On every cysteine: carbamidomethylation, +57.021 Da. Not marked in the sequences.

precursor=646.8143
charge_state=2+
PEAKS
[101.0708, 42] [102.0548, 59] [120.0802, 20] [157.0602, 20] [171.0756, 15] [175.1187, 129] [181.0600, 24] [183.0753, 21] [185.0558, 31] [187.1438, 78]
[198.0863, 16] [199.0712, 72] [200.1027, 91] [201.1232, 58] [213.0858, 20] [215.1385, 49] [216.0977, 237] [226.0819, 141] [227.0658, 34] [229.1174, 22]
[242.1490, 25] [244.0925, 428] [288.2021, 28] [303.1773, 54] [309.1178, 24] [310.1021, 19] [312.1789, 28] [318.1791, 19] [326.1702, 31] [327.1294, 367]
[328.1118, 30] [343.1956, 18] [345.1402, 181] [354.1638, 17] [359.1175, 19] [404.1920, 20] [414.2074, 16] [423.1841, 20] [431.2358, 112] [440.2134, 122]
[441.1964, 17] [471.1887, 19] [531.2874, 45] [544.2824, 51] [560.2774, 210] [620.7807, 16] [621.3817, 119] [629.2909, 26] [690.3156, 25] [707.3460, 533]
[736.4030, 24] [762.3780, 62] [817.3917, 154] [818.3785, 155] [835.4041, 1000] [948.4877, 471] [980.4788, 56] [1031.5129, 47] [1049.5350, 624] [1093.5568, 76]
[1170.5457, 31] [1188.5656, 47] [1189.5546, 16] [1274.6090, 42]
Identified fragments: 175.1187 = y1, 303.1773 = y2, 431.2358 = y3, 560.2774 = y4, 707.3460 = y5, 835.4041 = y6, 948.4877 = y7, 1049.5350 = y8, 244.0925 = b2, 345.1402 = b3, 414.2074 = y3-NH3, 690.3156 = y5-NH3, 817.3917 = y6-H2O, 818.3785 = y6-NH3, 226.0819 = b2-H2O, 227.0658 = b2-NH3, 327.1294 = b3-H2O, 328.1118 = b3-NH3, 440.2134 = b4-H2O, 441.1964 = b4-NH3, 216.0977 = a2, 187.1438 = internal TI-CO, 215.1385 = internal TI, 242.1490 = internal IQ, 343.1956 = internal TIQ, 101.0708 = imm Q, 102.0548 = imm E, 120.0802 = imm F
Rank 1: NETIQFEQQR
Probability: 99%
Modifications: none
Monoisotopic mass: 1291.6157 Da
Explained intensity: 81%
Precursor neutral mass: 1291.614 Da
Stretches of unproven order: N1-E2

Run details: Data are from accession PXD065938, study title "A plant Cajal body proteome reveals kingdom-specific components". Material from Nicotiana benthamiana was analysed. Enzymatic digestion was performed using trypsin. Fragment peaks have been charge-reduced to 1+ wherever their charge could be determined.